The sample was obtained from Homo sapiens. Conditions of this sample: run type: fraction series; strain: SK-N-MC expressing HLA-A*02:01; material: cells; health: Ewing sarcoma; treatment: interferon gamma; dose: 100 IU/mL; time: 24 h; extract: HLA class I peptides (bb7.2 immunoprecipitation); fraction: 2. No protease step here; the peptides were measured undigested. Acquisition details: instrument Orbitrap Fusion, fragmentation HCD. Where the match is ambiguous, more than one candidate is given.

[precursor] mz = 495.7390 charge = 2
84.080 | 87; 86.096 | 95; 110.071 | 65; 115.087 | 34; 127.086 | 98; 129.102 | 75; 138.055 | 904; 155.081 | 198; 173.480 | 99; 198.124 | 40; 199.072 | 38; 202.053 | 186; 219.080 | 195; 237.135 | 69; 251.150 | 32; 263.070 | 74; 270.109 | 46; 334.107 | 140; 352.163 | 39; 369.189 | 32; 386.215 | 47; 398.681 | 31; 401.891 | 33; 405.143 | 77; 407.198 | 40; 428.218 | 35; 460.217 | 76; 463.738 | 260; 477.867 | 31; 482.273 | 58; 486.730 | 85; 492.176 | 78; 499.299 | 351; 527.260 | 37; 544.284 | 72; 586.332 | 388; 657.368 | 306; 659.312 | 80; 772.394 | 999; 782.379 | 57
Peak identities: y7 (772.394), y5 (586.332), y4 (499.299), y6 (657.368), parent-CH4SO²⁺ (463.738), b2-CH4SO (155.081), b2 (219.080), b3 (334.107), immonium L/I (86.096), parent-H2O²⁺ (486.730), b5 (492.176), b4 (405.143), y8²⁺ (460.217), int M(ox)D (263.070), y4-NH3 (482.273), b3-CH4SO (270.109), y8-CH4SO²⁺ (428.218)
Match: AM(ox)DASPRNI
Match confidence: 0.99
Molecular formula: C39H67N13O15S | Precursor mass error: +3.4 ppm | Share of listed intensity explained: 61% | Backbone bonds with an ion: 5 of 8 | From protein: 1-phosphatidylinositol 3-phosphate 5-kinase (PIKFYVE, Q9Y2I7) | Species: Homo sapiens | Residues the ladder does not order: P6-I9